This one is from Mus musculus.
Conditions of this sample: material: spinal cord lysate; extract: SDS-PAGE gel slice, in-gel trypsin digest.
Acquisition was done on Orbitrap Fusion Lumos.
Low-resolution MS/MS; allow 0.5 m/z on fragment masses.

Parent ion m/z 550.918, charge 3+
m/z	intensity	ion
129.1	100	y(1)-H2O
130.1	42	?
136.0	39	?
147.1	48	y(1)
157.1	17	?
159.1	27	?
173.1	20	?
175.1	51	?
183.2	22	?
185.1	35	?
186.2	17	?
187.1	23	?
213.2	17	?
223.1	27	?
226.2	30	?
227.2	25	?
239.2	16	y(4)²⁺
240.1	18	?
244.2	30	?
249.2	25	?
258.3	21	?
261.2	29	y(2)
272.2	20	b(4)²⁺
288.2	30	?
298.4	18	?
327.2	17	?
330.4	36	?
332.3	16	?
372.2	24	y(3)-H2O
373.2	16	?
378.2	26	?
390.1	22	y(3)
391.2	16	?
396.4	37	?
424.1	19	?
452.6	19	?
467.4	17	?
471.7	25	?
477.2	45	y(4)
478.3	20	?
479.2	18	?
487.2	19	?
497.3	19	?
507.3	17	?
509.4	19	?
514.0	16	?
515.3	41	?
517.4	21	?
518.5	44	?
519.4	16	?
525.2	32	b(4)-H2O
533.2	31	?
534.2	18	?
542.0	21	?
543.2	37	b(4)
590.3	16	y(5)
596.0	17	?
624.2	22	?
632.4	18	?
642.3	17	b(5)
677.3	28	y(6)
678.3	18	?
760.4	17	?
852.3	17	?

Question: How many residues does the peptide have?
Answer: 14 residues long.

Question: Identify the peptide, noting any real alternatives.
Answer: EEHFVGQM[Oxidation]SLSENK, confident, 99%

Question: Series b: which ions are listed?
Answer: b4 and b5.